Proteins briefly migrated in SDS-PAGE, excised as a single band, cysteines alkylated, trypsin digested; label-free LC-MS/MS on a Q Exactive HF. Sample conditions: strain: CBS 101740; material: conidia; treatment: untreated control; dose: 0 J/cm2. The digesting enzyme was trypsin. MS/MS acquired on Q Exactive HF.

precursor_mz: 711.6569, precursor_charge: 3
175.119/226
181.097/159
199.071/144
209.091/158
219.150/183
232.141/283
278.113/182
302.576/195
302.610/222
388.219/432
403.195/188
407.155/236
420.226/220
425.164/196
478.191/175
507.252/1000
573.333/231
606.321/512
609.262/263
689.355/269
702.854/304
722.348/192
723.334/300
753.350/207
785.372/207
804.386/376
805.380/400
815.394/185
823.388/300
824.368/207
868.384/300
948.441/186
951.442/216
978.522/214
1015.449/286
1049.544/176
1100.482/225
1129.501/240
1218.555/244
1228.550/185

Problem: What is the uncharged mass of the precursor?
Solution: Using (m/z − 1.00728) × 3, the mass is 2131.949 Da.

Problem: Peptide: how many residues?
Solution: A total of 19 residues.

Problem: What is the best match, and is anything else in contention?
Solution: QPDTANLTYNFDM[Oxidation]VSTSGR (secure, 99%)

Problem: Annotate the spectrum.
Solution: {"y1": 175.119, "y2": 232.141, "y4": 420.226, "y5": 507.252, "y6": 606.321, "y7": 753.350, "y8": 868.384, "y9": 1015.449, "y10": 1129.501, "y4-17": 403.195, "y7-64": 689.355, "y8-64": 804.386, "b2-17": 209.091, "b4-17": 425.164, "b6-18": 609.262, "b7-18": 722.348, "b7-17": 723.334, "b8-18": 823.388, "b8-17": 824.368, "int YN": 278.113}

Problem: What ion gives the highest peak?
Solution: The signal at m/z 507.252 is annotated y5: the last 5 residues (STSGR), charge 1+.

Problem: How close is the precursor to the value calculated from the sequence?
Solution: The calculated m/z comes out at 711.6566, for an error of +0.4 ppm.

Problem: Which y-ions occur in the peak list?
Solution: y1, y2, y4, y5, y6, y7, y8, y9 and y10.